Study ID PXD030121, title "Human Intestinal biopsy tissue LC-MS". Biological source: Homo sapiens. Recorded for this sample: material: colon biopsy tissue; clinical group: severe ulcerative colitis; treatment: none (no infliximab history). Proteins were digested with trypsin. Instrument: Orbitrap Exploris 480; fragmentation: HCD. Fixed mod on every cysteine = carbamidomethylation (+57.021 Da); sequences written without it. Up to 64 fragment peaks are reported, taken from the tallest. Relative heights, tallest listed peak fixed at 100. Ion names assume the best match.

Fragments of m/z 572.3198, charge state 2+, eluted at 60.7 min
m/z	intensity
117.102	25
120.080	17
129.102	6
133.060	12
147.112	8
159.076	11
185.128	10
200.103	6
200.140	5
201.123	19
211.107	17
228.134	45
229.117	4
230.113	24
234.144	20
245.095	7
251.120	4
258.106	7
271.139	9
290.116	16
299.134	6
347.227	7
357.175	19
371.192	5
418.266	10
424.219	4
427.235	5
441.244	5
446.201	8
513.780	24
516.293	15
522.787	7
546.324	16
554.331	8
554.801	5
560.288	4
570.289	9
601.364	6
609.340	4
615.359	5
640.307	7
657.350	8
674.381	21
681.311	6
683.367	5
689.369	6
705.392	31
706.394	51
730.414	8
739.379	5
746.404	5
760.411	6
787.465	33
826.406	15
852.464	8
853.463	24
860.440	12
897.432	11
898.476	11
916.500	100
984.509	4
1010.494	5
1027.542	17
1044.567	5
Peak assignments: 674.381 [y6]; 787.465 [y7 +L]; 916.500 [y8 +E]; 1044.567 [y9 +Q]; 522.787 [y9++]; 228.134 [b2 +VQ]; 357.175 [b3 +E]; 657.350 [y6-NH3]; 1027.542 [y9-NH3]; 513.780 [y9-H2O++]; 211.107 [b2-NH3]; 200.140 [a2]; 371.192 [int QEL]
Proposed peptide: VQELVSALER
Estimated probability: 90%
Mods: none | Precursor error: -3.9 ppm | Matched intensity: 36% | Organism: Homo sapiens | Residues the ladder does not order: V5-R10